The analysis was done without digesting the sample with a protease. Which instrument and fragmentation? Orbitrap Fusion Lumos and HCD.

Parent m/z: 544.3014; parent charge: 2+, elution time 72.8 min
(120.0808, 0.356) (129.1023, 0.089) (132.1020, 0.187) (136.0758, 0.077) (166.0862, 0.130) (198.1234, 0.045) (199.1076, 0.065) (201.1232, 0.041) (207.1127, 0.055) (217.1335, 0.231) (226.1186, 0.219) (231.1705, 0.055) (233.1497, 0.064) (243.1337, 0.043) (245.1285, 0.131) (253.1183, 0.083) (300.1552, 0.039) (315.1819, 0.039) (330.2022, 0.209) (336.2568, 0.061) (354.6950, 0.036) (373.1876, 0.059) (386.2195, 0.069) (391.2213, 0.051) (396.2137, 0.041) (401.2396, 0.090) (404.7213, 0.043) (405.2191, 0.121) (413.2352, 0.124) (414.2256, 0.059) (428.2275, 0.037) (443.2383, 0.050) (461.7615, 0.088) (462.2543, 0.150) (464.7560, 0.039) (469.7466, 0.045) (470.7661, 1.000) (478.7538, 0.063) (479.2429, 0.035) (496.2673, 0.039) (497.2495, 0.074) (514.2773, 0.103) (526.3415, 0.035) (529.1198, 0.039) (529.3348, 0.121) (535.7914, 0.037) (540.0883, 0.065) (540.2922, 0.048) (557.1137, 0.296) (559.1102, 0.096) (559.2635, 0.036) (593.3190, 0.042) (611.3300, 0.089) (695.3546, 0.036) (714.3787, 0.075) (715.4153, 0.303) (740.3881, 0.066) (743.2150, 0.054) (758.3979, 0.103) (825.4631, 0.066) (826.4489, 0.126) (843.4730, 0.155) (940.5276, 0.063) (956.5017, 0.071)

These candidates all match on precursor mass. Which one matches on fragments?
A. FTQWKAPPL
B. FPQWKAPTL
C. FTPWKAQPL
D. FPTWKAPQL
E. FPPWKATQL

Candidate B: FPQWKAPTL. Matching b and y ions: 5 for A, 16 for B, 5 for C, 7 for D and 7 for E.

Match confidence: 99%
What each peak is: y8 2+ at 470.7661; imm F at 120.0808; y6 at 715.4153; a2 at 217.1335; internal PQ at 226.1186; y3 at 330.2022; y1 at 132.1020; y7 at 843.4730; y8-NH3 2+ at 462.2543; b2 at 245.1285; y7-NH3 at 826.4489; y7-H2O 2+ at 413.2352; y5 at 529.3348; b6 at 758.3979; internal QWKA at 514.2773; y4 at 401.2396; internal PQWKA at 611.3300; y8-H2O 2+ at 461.7615; b8 at 956.5017; internal WKA at 386.2195; y7-H2O at 825.4631; b6-H2O at 740.3881; internal PT at 199.1076; y2 at 233.1497; y8 at 940.5276; b8 2+ at 478.7538; b3 at 373.1876; internal QWK at 443.2383; internal PQWK at 540.2922; internal PQ-CO at 198.1234; b8-H2O 2+ at 469.7466; internal WK at 315.1819; prec-NH3 2+ at 535.7914; b7 2+ at 428.2275; b4 at 559.2635